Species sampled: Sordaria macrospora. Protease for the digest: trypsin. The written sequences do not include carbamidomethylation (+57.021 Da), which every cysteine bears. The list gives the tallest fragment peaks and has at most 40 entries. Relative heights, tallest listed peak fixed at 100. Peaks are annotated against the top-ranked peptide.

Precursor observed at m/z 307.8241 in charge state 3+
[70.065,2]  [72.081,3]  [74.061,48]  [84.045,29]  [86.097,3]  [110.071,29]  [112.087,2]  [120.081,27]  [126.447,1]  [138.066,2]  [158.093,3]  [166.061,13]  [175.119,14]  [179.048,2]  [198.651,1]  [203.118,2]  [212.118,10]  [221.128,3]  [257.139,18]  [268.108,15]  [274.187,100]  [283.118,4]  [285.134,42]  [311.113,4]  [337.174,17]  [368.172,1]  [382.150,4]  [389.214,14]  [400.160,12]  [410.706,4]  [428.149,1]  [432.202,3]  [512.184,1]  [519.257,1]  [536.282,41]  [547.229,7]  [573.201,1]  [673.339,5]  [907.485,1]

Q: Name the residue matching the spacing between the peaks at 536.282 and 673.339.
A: The interval measures 137.057 and matches histidine (H), residue mass 137.059.

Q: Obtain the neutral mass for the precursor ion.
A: Take the m/z, subtract 1.00728, multiply what remains by 3, and you get 920.450 Da.

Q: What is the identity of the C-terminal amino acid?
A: R = arginine.

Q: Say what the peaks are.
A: 175.119 = y1 +R, 274.187 = y2 +V, 389.214 = y3 +D, 536.282 = y4 +F, 673.339 = y5 +H, 337.174 = y5++, 410.706 = y6++ +F, 158.093 = y1-NH3, 519.257 = y4-NH3, 368.172 = b3-H2O, 74.061 = a1, 221.128 = a2, 257.139 = internal-FH-CO, 285.134 = internal-FH, 400.160 = internal-HFD, 432.202 = internal-FHF, 547.229 = internal-FHFD, 72.081 = immonium V, 110.071 = immonium H, 112.087 = immonium R-NH3, 120.081 = immonium F

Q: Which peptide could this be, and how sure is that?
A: TFHFDVR
Probability: 99%
Alternatives: nothing close